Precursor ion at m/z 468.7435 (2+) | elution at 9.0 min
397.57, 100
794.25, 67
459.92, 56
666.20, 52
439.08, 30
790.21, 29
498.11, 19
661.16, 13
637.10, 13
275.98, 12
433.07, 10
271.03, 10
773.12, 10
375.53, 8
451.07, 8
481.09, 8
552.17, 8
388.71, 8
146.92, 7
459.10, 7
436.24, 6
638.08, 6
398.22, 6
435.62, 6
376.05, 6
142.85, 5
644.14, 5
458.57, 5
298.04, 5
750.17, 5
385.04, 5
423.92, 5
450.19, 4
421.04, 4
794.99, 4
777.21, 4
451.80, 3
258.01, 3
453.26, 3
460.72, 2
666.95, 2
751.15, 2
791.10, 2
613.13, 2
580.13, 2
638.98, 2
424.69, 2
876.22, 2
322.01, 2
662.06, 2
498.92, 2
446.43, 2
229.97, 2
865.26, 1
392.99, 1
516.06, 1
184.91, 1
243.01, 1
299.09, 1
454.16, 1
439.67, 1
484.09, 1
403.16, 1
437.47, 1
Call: AAQNLYEK
Est. probability: 99%
Alternatives: -
Molecular formula: C41H65N11O14
Share of listed intensity explained: 76%
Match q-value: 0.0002
Organism: Homo sapiens
Peptide ends: one end was not made by the enzyme
Residues the ladder does not order: none
Fragment assignments: b2 = 142.85 | y1 = 146.92 | y2-H2O = 258.01 | b3 = 271.03 | y2 = 275.98 | b4 = 385.04 | y6 2+ = 397.57 | y3-H2O = 421.04 | y7 2+ = 433.07 | y3 = 439.08 | p-H2O 2+ = 459.92 | b5-NH3 = 481.09 | b5 = 498.11 | b5 13C = 498.92 | y4 = 552.17 | b6-NH3 = 644.14 | b6 = 661.16 | b6 13C = 662.06 | y5 = 666.20 | b7-NH3 = 773.12 | y6-NH3 = 777.21 | b7 = 790.21 | b7 13C = 791.10 | y6 = 794.25

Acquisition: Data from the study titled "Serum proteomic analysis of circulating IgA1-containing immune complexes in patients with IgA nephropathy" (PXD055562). This sample is of Homo sapiens origin. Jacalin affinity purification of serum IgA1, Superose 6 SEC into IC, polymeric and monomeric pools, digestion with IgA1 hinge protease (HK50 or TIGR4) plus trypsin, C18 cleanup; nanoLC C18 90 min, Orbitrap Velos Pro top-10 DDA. Proteins were cut into peptides with trypsin. What were the spectra measured on? LTQ Orbitrap Velos. MS2 resolution: low (0.5 m/z tolerance).